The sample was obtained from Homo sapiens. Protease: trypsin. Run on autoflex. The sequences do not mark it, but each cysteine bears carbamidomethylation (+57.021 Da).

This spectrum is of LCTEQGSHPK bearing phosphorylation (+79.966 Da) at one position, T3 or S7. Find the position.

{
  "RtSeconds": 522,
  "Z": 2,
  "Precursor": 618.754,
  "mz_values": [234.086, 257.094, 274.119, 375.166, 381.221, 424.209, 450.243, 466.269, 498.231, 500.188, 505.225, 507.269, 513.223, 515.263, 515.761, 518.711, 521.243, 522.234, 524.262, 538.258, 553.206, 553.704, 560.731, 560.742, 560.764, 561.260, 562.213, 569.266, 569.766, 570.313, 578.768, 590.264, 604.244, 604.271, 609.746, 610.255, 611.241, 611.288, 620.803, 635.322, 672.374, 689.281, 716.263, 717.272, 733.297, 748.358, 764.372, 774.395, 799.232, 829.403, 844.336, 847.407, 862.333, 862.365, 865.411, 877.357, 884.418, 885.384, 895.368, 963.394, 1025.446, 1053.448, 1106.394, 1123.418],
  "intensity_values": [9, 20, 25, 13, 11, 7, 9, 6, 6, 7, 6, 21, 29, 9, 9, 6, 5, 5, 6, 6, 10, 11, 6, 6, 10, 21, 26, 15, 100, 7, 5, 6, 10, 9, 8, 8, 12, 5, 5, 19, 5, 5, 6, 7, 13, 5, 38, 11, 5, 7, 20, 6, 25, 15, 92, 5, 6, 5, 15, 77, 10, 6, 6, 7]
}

S7 fits b3 at 375.166, y6 at 733.297 and y7 at 862.333; the alternative, T3, fails to. So it is S7: LCTEQGS(ph)HPK.

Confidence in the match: near certain
Matched peaks:
m/z 274.119: b2
m/z 375.166: b3
m/z 381.221: y3
m/z 450.243: y4-H3PO4
m/z 507.269: y5-H3PO4
m/z 513.223: y9-H3PO4 2+
m/z 553.206: y9-H2O 2+
m/z 553.704: y9-NH3 2+
m/z 562.213: y9 2+
m/z 569.766: prec-H3PO4 2+
m/z 609.746: prec-H2O 2+
m/z 635.322: y6-H3PO4
m/z 689.281: b6
m/z 716.263: y6-NH3
m/z 733.297: y6
m/z 764.372: y7-H3PO4
m/z 844.336: y7-H2O
m/z 862.333: y7
m/z 865.411: y8-H3PO4
m/z 895.368: b8-H3PO4
m/z 963.394: y8
m/z 1025.446: y9-H3PO4
m/z 1106.394: y9-NH3
m/z 1123.418: y9